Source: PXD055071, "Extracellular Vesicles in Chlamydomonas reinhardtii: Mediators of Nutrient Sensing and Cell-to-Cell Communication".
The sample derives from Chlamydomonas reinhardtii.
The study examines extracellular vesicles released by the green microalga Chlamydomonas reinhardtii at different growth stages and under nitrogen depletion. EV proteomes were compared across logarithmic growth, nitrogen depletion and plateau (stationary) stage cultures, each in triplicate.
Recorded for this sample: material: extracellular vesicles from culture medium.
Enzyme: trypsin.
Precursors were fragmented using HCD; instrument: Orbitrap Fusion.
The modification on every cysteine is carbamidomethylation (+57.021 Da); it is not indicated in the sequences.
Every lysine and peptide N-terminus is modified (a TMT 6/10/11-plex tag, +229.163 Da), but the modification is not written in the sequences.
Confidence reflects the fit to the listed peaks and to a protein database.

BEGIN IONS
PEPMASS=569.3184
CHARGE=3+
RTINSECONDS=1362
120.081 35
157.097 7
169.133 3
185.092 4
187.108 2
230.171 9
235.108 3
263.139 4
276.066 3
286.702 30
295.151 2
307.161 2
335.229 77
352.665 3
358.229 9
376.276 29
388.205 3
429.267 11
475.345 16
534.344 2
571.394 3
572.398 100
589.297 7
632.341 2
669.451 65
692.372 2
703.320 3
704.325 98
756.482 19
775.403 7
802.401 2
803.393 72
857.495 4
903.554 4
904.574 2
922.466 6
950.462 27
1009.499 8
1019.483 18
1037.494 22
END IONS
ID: QACDVFSPPVK, very high, 99%
Mods: only the fixed ones | Calculated mass: 1704.9275 Da | Precursor mass error: +3.5 ppm | From protein: Pherophorin domain-containing protein (CHLRE_17g717850v5, A0A2K3CQ34) | Organism: Chlamydomonas reinhardtii | Measured neutral mass: 1704.933 Da | Peptide ends: one end was not made by the enzyme | Order not fixed by the main ion series: none
Ion assignments:
  120.081 immonium F
  157.097 int. SP-CO
  185.092 int. SP
  230.171 tag ion
  235.108 int. FS
  276.066 int. CD
  286.702 y_3++
  335.229 y_4++
  358.229 b_1
  376.276 y_1
  429.267 b_2
  475.345 y_2
  572.398 y_3
  589.297 b_3
  669.451 y_4
  704.325 b_4
  756.482 y_5
  775.403 a_5
  803.393 b_5
  903.554 y_6
  922.466 a_6
  950.462 b_6
  1009.499 a_7
  1019.483 b_7-H2O
  1037.494 b_7